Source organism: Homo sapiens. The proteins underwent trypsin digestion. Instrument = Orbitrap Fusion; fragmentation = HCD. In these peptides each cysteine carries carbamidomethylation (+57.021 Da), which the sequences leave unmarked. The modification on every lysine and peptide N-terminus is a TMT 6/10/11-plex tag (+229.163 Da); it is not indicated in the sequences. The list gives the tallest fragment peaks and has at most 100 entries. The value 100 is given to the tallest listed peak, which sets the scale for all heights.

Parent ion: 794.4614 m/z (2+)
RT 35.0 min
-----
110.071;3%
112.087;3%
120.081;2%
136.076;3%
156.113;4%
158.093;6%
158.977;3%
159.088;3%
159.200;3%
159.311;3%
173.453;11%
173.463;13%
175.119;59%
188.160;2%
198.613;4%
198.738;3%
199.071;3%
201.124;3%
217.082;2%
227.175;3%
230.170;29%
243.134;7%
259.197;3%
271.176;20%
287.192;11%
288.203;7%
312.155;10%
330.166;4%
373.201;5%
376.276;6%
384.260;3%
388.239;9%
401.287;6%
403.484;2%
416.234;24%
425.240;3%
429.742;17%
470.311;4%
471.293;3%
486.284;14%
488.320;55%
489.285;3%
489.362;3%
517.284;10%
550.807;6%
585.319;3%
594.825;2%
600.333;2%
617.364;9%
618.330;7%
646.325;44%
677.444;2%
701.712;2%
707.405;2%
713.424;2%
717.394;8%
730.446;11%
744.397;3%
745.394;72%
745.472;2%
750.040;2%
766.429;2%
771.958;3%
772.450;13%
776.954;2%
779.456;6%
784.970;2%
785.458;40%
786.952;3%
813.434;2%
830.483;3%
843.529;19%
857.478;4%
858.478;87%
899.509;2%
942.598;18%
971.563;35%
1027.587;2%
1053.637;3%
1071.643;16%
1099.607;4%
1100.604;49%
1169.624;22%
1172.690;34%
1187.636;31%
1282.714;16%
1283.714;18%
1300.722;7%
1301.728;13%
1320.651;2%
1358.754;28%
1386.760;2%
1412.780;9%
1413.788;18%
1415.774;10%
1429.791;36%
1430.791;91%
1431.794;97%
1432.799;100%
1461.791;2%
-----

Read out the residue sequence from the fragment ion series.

The precursor at m/z 794.4614 with charge 2+ has a neutral mass of 1586.908 Da.

y ladder as read from the C-terminus, with water plus a proton (19.018) as the base:
y1 175.119: +156.101 = R
y2 288.203: +113.084 = L/I
y3 401.287: +113.084 = L/I
y4 488.320: +87.033 = S
y5 617.364: +129.044 = E
y6 730.446: +113.082 = L/I
y7 843.529: +113.083 = L/I
y8 942.598: +99.069 = V
y9 1071.643: +129.045 = E
y10 1172.690: +101.047 = T
y11 1301.728: +129.038 = E
Delta mass, final y ion to intact peptide (MH+): 286.19 = G with the terminal +229.16

Start at 1.007 (a proton) and follow the b series from the N-terminus:
b1 287.192: +286.185 = G with the terminal +229.16
b2 416.234: +129.042 = E
b3 517.284: +101.050 = T
b4 646.325: +129.041 = E
b5 745.394: +99.069 = V
b6 858.478: +113.084 = L/I
b7 971.563: +113.085 = L/I
b8 1100.604: +129.041 = E
b9 1187.636: +87.032 = S
b10 1300.722: +113.086 = L/I
Last b ion to MH+ minus water: 269.18 = a gap (could be L/I + R, in either order)

Match: GETEVILESILR, calculated mass 1586.908 Da. The steps do not tell L from I, so the letters chosen there are not shown by the ladders.

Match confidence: confident, 99%
Ions assigned:
112.087,Imm-R-NH3
158.093,y1-NH3+
175.119,y1+
199.071,internal ES-H2O
201.124,internal SI
217.082,internal ES
227.175,internal IL
230.170,whole tag
243.134,internal LE
259.197,a1+
271.176,y2-NH3+
287.192,b1+
288.203,y2+
312.155,internal TEV-H2O
330.166,internal TEV
384.260,y3-NH3+
388.239,a2+
401.287,y3+
416.234,b2+
470.311,y4-H2O+
471.293,y4-NH3+
488.320,y4+
489.285,a3+
517.284,b3+
600.333,y5-NH3+
617.364,y5+
618.330,a4+
646.325,b4+
713.424,y6-NH3+
717.394,a5+
730.446,y6+
745.394,b5+
785.458,prec-H2O++
830.483,a6+
843.529,y7+
858.478,b6+
942.598,y8+
971.563,b7+
1053.637,y9-H2O+
1071.643,y9+
1100.604,b8+
1169.624,b9-H2O+
1172.690,y10+
1187.636,b9+
1282.714,b10-H2O+
1283.714,y11-H2O+
1300.722,b10+
1301.728,y11+